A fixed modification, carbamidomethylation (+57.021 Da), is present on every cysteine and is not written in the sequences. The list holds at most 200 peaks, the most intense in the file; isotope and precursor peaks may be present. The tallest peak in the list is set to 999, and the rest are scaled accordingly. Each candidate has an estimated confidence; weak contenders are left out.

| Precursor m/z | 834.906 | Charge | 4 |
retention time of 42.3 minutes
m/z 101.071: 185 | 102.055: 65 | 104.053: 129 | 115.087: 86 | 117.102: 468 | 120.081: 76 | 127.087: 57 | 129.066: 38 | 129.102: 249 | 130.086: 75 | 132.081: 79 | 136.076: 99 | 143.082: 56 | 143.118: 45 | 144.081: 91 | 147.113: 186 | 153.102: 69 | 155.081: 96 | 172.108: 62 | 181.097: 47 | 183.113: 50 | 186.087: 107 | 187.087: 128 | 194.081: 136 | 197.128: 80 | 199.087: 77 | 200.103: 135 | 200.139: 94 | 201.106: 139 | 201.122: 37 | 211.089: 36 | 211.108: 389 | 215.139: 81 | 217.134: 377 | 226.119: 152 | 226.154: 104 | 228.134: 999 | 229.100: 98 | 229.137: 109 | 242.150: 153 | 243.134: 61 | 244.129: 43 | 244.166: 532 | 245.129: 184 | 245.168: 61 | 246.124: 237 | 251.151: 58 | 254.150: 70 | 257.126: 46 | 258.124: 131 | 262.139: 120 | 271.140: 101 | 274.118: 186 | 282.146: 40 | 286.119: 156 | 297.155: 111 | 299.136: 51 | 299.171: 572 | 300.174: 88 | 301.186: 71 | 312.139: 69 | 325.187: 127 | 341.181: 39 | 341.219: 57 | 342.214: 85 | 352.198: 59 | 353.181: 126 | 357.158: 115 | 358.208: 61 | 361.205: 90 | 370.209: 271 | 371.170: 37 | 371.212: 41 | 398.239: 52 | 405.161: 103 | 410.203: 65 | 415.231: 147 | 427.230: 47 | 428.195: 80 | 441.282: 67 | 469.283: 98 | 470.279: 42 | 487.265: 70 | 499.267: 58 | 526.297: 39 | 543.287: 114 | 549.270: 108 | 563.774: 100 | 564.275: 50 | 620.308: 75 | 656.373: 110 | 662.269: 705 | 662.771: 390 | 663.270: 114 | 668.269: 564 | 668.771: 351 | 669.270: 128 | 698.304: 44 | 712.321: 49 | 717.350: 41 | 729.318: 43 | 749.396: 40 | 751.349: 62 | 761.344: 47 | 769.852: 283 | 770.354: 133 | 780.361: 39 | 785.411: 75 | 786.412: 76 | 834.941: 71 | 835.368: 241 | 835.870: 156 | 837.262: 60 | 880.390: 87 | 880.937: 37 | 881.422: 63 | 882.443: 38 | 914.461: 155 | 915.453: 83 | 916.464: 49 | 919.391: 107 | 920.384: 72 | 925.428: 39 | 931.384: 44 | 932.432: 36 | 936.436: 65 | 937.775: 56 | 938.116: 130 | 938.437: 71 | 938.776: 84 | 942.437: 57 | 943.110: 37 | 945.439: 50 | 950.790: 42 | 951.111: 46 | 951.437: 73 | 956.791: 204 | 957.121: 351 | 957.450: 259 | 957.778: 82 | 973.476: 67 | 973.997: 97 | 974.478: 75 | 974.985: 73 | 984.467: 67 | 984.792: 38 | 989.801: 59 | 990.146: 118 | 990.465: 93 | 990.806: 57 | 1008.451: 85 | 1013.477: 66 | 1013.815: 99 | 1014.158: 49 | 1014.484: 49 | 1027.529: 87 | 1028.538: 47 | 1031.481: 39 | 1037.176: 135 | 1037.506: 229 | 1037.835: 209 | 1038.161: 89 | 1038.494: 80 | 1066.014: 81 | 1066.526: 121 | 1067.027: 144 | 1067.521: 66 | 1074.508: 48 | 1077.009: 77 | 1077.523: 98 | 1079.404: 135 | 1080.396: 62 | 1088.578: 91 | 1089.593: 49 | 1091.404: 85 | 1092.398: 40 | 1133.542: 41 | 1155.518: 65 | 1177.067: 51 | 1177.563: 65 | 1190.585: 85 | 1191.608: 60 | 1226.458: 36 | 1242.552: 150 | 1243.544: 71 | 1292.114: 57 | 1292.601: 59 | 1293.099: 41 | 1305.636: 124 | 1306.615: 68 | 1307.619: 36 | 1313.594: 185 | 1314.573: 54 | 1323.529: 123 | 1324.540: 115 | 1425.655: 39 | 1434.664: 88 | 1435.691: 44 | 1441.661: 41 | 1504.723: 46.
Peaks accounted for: no ion series assigned
Putative peptide: no peptide assigned

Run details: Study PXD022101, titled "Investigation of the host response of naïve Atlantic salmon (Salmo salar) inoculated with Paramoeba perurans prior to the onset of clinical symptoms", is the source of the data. Sample source (organism): Salmo salar. Sample conditions: material: blood serum. The proteins had been digested by trypsin. The instrument in this experiment was Q Exactive; ions were fragmented by HCD.